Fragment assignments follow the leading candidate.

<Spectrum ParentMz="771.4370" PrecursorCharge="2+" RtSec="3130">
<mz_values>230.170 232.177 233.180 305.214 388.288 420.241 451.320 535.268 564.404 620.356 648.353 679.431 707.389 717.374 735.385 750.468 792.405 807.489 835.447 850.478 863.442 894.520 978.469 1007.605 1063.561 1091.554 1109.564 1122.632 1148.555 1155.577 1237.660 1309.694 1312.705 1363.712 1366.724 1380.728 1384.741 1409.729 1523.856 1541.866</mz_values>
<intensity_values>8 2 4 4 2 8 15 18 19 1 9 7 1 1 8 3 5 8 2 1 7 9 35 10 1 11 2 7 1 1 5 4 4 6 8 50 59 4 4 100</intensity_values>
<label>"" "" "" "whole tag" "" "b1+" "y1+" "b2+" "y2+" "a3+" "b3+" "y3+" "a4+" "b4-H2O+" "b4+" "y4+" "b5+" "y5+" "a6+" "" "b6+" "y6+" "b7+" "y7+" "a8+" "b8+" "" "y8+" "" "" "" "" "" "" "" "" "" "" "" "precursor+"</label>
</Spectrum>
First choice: [+304.2071]-DDLSGADIK[+304.2071] (confidence 99%)
Precursor error: +0.0 ppm | Matched intensity: 63% | Source protein: 26S proteasome regulatory subunit 4 (Psmc1, P62193) | Protein positions: 388-396 | Species: Rattus norvegicus

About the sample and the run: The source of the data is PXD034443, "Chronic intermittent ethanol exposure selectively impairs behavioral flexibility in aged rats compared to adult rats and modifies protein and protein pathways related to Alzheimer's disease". Biological source: Rattus norvegicus. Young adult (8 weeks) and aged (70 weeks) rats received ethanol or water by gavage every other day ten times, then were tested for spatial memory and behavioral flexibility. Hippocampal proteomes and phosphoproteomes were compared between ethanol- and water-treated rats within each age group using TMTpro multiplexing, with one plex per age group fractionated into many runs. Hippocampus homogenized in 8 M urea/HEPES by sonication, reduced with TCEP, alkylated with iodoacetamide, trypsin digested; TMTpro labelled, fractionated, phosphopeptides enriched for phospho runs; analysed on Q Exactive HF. Conditions of this sample: material: hippocampus; time: aged (70 weeks old at start); tmt mix: ethanol gavage and water gavage rats; fraction: 16. Digestion enzyme: trypsin. The experiment used Q Exactive HF as its mass spectrometer.